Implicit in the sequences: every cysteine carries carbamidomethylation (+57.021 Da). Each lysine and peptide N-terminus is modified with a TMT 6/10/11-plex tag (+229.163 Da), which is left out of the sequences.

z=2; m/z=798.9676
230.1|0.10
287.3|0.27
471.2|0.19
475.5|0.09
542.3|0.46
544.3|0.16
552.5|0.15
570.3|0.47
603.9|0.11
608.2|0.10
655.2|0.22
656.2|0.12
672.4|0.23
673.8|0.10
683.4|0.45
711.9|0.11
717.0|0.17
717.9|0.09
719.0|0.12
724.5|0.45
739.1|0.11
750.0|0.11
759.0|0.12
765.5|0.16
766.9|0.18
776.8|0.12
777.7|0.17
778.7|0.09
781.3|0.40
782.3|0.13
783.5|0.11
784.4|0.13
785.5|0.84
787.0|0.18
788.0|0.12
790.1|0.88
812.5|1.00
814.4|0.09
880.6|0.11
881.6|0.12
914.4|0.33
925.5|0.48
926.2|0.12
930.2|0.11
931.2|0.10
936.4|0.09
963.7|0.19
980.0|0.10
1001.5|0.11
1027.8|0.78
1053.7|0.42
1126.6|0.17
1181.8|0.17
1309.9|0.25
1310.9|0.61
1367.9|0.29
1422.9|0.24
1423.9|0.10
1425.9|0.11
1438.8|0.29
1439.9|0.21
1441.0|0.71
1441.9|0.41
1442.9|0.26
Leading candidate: GPSVLEIQQQLR [very high]
PTMs: only the fixed ones
Calculated mass: 1595.9198 Da
Matched intensity: 54%
Backbone bonds with an ion: 10 of 11
Protein's organism: Paratrimastix pyriformis
Residues whose order the peaks leave open: P2-S3
Peak labels: y4 = 544.3, y5 +Q = 672.4, y6 +I = 785.5, y7 +E = 914.4, y8 +L = 1027.8, y9 +V = 1126.6, y11 +PS = 1310.9, b1 +G = 287.3, b3 +PS = 471.2, b4 +V = 570.3, b5 +L = 683.4, b6 +E = 812.5, b7 +I = 925.5, b8 +Q = 1053.7, b9 +Q = 1181.8, b10 +Q = 1309.9, b11 +L = 1422.9, b4-H2O = 552.5, a4 = 542.3, parent-H2O^2+ = 790.1, b11 iso1 = 1423.9

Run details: The material is from Paratrimastix pyriformis. Conditions of this sample: material: cells; tmt channels: differential centrifugation subcellular fractions (LOPIT). The digesting enzyme was trypsin. Run on Orbitrap Fusion, fragmented with CID. MS2 resolution: low (0.5 m/z tolerance).